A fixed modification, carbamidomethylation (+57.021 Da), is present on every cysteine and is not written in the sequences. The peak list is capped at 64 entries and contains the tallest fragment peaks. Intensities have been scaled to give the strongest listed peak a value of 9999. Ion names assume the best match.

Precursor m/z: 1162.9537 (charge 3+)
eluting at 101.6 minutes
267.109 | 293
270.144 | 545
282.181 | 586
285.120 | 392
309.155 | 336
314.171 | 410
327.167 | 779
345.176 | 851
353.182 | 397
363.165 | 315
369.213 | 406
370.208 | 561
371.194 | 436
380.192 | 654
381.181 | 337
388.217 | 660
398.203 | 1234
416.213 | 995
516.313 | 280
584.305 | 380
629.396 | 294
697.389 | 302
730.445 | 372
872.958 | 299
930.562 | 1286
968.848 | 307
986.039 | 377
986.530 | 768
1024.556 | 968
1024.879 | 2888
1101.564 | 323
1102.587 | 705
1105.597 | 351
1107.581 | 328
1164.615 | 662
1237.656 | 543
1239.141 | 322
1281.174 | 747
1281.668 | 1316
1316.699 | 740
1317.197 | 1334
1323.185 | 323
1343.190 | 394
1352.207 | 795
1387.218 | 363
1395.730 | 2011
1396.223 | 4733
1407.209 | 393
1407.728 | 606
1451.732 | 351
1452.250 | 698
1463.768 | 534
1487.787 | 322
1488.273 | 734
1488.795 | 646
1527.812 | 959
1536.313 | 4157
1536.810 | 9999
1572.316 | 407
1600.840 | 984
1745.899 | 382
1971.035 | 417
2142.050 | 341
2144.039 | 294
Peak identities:
- y4, 516.313
- y5 +L, 629.396
- y6 +T, 730.445
- y8 +SL, 930.562
- y13, 1451.732
- y15++ +HR, 872.958
- y17++ +LI, 986.039
- y19++ +QD, 1107.581
- y21++ +FL, 1237.656
- y22++ +S, 1281.174
- y23++ +A, 1316.699
- y24++ +A, 1352.207
- y25++ +S, 1395.730
- y26++ +I, 1452.250
- y27++ +A, 1487.787
- y28++ +P, 1536.313
- b4, 345.176
- b5 +A, 416.213
- b7 +PA, 584.305
- b8 +I, 697.389
- y24-H2O++, 1343.190
- y25-NH3++, 1387.218
- y28-NH3++, 1527.812
- b3-H2O, 270.144
- b4-H2O, 327.167
- b5-H2O, 398.203
- a5, 388.217
- internal PAI, 282.181
- internal PAIS, 369.213
- internal LQQ, 370.208
- y22++ isotope, 1281.668
- y23++ isotope, 1317.197
- y25++ isotope, 1396.223
- y28++ isotope, 1536.810
Proposed sequence: SSLGAPAISAASFLQDLIHRYGEGDSLTLQQLK
Assignment confidence: highly likely
Elemental formula: C154H248N42O50
Calculated monoisotopic mass: 3485.8154 Da
Bond coverage: 17 of 32
From protein: Metal cation symporter ZIP14 (SLC39A14, Q15043)
Residues: 31-63
Protein's organism: Homo sapiens
Order taken from the database: S1-G4, F13-L14, Q15-D16, H19-R20, Y21-D25, S26-L27, Q30-K33

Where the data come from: The specimen is from Homo sapiens. Sample conditions: strain: U2OS; treatment: untreated; time: 0 h; extract: His10-SUMO-2 conjugate purification (denaturing). Peptides were fragmented with HCD.